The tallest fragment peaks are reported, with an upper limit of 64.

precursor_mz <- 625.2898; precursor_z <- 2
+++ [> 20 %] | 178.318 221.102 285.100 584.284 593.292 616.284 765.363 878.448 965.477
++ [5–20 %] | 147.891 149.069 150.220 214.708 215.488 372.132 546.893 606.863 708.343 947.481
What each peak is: 708.343 y7 | 765.363 y8 +G | 878.448 y9 +L | 965.477 y10 +S | 285.100 b2 +M[Oxidation]H | 372.132 b3 +S | 221.102 b2-CH4SO | 593.292 p-CH4SO++ | 616.284 p-H2O++
Call: M[Oxidation]HSLGGYAGGQR
Probability: 0.90
Modified residues: oxidation on M1; Chemical formula: C51H80N18O17S; Matched intensity: 74%; Precursor neutral mass: 1248.565 Da; Residues the ladder does not order: M1-H2, G6-R12

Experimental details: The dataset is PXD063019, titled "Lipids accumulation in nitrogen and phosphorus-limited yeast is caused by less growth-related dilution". The study covers Yarrowia lipolytica and Rhodotorula toruloides. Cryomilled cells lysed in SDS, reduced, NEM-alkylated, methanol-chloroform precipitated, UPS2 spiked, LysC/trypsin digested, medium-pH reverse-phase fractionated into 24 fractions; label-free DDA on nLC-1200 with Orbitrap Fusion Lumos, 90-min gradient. Conditions of this sample: strain: IFO0880; material: cells; method: label-free data-dependent acquisition, Orbitrap Fusion Lumos. Enzyme: trypsin. Method used for fragmentation: HCD.